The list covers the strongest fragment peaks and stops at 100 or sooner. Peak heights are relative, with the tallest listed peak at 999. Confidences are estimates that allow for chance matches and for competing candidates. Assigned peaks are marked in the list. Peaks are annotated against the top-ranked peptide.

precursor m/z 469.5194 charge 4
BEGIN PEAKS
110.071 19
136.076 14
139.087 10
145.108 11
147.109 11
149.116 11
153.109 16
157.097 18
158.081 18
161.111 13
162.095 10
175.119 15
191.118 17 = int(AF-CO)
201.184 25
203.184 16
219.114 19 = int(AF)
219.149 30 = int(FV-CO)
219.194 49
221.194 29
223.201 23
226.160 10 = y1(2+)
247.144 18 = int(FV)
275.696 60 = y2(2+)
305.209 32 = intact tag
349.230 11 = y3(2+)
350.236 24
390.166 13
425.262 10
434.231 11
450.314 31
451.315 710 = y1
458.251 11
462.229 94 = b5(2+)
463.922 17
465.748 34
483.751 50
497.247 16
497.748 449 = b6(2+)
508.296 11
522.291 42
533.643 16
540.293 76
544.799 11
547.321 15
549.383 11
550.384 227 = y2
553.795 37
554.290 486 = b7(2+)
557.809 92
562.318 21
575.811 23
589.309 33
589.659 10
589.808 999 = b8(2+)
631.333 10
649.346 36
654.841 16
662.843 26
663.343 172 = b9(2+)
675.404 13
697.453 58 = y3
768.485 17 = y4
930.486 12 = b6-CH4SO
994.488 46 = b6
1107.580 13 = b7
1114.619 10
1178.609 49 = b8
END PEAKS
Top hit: (itraq8)-M(ox)RDAEAIAFVK(itraq8) (99%)
Modified residues: an iTRAQ 8-plex tag on the N-terminus, oxidation on M1 and an iTRAQ 8-plex tag on K11
Chemical formula: C69[13C]14H139N21[15N]2O23S
Matched intensity: 77%
Bond coverage: 6 of 10
Species: Phaeodactylum tricornutum
Order not shown by the fragments: M1-E5

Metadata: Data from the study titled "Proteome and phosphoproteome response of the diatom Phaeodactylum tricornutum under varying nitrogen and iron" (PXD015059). Biological source: Phaeodactylum tricornutum. Conditions of this sample: material: cells. Enzymatic digestion was performed using trypsin. Instrument of acquisition: LTQ Orbitrap Velos.